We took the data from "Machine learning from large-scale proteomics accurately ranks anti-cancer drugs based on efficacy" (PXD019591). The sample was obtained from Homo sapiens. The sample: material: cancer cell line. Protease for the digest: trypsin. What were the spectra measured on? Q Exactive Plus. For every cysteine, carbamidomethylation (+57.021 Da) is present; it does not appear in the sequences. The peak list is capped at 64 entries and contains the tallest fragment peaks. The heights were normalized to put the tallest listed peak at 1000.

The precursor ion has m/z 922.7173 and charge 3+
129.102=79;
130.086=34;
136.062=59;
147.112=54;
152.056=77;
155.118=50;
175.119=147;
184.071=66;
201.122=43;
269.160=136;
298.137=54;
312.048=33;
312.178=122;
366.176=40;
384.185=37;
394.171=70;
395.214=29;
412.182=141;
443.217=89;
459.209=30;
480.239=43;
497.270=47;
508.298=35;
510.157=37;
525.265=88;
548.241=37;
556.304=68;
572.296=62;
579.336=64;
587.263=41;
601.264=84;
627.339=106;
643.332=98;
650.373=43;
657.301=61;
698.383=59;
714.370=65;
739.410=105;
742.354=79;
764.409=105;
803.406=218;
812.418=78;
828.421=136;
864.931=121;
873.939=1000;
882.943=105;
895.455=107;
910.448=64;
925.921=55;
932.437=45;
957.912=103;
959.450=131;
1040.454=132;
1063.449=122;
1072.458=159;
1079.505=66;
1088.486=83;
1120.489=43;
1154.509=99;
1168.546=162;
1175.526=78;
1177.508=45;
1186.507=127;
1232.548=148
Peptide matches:
#1 GGS(ph)LDINDGHCGTGLGSEM(ox)NAALMHR | 55%
#2 GGS(ph)LDINDGHCGTGLGSEMNAALM(ox)HR | 45%
Positional isomers that this scan does not fully resolve.
Protein's organism: Homo sapiens
Assignments (top candidate):
175.119 → y1
184.071 → b3-H3PO4
312.178 → y2
412.182 → b5-H3PO4
443.217 → y3
510.157 → b5
525.265 → b6-H3PO4
556.304 → y4
627.339 → y5
698.383 → y6
812.418 → y7
895.455 → y8-CH4SO
925.921 → y18-CH4SO++
957.912 → y18++
959.450 → y8
1040.454 → y20-CH4SO++
1063.449 → y20-H2O++
1072.458 → y20++
1088.486 → y9
1120.489 → y21-NH3++
1154.509 → y22-CH4SO++
1168.546 → y11-CH4SO
1175.526 → y10
1177.508 → y22-H2O++
1186.507 → y22++
1232.548 → y11